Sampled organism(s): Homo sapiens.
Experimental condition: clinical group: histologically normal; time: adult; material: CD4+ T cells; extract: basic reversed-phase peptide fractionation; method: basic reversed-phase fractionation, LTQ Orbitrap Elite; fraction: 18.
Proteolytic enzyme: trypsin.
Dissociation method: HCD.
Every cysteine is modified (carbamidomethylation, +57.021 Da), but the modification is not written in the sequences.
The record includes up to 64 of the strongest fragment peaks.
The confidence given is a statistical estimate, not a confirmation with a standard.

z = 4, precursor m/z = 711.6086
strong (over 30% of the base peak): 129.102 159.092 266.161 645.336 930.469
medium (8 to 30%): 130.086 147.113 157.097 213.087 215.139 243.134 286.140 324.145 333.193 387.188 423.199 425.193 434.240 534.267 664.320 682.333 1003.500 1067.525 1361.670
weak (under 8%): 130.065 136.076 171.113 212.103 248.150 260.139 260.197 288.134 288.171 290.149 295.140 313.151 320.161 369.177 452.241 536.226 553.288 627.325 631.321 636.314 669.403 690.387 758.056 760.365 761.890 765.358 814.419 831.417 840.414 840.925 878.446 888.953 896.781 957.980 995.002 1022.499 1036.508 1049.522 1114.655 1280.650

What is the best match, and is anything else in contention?
(+43.01)-IETWHKPDLGTLENVHGLDPNTWK
Confidence: high

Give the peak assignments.
y1 +K at 147.113, y2 +W at 333.193, y3 +T at 434.240, y5 +PN at 645.336, y6 +D at 760.365, y8 +GL at 930.469, y9 +H at 1067.525, y9++ at 534.267, y11 +NV at 1280.650, y13++ +LE at 761.890, y15++ +GT at 840.925, y18++ +PDL at 1003.500, b1 +(+43.01)-I at 157.097, b2 +E at 286.140, b3 +T at 387.188, b15++ at 888.953, y1-NH3 at 130.086, y5-H2O at 627.325, y9-H2O at 1049.522, b3-H2O at 369.177, a1 at 129.102, internal LG at 171.113, internal PN at 212.103, internal PD at 213.087, internal TL at 215.139, internal LE at 243.134, internal TW-CO at 260.139, internal HK at 266.161, internal TW at 288.134, internal PNT-H2O at 295.140, internal PNT at 313.151, internal WH at 324.145, internal HGLD at 423.199, internal TWH at 425.193, internal WHK at 452.241, internal TWHK at 553.288, imm(W) at 159.092